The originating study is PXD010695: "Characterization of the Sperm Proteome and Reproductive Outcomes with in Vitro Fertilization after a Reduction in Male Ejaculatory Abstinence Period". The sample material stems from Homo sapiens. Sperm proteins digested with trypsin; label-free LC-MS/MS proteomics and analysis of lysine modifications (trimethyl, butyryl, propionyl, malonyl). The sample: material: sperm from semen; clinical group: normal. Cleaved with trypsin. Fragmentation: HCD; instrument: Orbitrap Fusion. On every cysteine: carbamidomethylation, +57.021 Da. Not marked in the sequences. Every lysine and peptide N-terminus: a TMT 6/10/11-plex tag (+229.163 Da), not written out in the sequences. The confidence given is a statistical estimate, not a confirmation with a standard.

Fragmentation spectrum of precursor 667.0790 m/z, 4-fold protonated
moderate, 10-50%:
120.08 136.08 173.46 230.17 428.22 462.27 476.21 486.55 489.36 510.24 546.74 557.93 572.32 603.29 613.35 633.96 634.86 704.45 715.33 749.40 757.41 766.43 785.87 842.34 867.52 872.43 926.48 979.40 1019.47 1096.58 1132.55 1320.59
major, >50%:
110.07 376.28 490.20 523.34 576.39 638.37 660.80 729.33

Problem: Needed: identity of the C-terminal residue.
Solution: K, that is, lysine.

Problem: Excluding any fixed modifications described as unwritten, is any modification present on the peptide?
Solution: No, none.

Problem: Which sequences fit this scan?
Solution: YCCEHLLDHITNNQDFK
Estimated probability: 99%

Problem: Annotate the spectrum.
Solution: 376.28 -> y1, 523.34 -> y2, 638.37 -> y3, 766.43 -> y4, 842.34 -> b4, 979.40 -> b5, 490.20 -> b5^2, 546.74 -> b6^2, 603.29 -> b7^2, 1320.59 -> b8, 660.80 -> b8^2, 729.33 -> b9^2, 486.55 -> b9^3, 785.87 -> b10^2, 557.93 -> b11^3, 633.96 -> b13^3, 749.40 -> y4-NH3, 110.07 -> imm H, 120.08 -> imm F, 136.08 -> imm Y, 230.17 -> intact tag